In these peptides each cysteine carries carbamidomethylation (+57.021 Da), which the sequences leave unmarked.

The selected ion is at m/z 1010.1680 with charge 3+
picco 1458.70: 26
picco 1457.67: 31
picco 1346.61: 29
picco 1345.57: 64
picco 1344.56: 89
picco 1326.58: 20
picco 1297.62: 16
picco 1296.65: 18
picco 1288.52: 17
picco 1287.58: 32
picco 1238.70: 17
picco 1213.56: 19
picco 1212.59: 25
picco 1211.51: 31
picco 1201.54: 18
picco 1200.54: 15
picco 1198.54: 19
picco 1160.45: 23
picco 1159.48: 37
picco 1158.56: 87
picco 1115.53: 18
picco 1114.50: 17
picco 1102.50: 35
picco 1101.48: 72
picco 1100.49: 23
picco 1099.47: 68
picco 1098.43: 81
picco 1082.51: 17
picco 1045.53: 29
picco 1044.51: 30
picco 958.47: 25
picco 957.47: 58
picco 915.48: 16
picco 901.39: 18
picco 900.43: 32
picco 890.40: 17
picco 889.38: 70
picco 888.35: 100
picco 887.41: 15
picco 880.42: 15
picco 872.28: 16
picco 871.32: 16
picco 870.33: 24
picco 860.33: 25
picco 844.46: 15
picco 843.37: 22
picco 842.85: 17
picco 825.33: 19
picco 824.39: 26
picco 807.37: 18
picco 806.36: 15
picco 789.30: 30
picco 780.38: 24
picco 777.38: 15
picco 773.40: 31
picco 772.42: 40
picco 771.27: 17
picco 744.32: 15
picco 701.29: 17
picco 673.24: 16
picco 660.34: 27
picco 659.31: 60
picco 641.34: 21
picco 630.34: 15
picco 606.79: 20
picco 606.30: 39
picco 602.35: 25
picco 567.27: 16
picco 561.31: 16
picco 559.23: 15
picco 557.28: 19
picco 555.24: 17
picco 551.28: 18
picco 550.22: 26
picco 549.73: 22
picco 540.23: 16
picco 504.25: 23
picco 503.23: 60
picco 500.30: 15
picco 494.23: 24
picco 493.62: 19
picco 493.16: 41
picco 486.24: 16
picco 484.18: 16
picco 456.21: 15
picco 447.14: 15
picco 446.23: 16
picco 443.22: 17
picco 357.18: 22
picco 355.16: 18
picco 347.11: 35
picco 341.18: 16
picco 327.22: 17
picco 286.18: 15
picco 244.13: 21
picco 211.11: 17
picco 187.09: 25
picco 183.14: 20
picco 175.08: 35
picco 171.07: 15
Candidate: EM(ox)FHLDVPIICTVIGEGGSGGALGVGVGDR
Posterior probability: 99%
Monoisotopic mass: 3027.4794 Da
Intensity explained: 62%
Protein: Acetyl-coenzyme A carboxylase carboxyl transferase subunit alpha (accA, Q117H3)
Location: 189-218
Neutral mass: 3027.482 Da
Identified fragments: 175.08 -> y1 | 347.11 -> y3 | 446.23 -> y4 | 493.16 -> b8(2+) | 503.23 -> y5 | 504.25 -> y5 iso1 | 549.73 -> b9(2+) | 561.31 -> b4 | 602.35 -> y6 | 606.30 -> b10(2+) | 641.34 -> y7-H2O | 659.31 -> y7 | 660.34 -> y7 iso1 | 673.24 -> y16(2+) | 771.27 -> b6-H2O | 772.42 -> y8 | 789.30 -> b6 | 842.85 -> b14(2+) | 843.37 -> y9 | 844.46 -> y9 iso1 | 860.33 -> a7 | 870.33 -> b7-H2O | 871.32 -> b7-H2O iso1 | 888.35 -> b7 | 889.38 -> b7 iso1 | 900.43 -> y10 | 901.39 -> y10 iso1 | 957.47 -> y11 | 958.47 -> y11 iso1 | 1044.51 -> y12 | 1098.43 -> b9 | 1099.47 -> b9 iso1 | 1101.48 -> y13 | 1102.50 -> y13 iso1 | 1158.56 -> y14 | 1159.48 -> y14 iso1 | 1211.51 -> b10 | 1212.59 -> b10 iso1 | 1287.58 -> y15 | 1288.52 -> y15 iso1 | 1344.56 -> y16 | 1345.57 -> y16 iso1 | 1457.67 -> y17 | 1458.70 -> y17 iso1

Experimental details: The origin of the sample is Trichodesmium erythraeum IMS101. Proteins extracted, embedded in polyacrylamide tube gel, reduced, alkylated, trypsin digested, peptides extracted; label-free LC-MS/MS on Orbitrap Fusion. enzyme=trypsin. What were the spectra measured on? Orbitrap Fusion. Expect fragment mass errors of up to 0.5 m/z.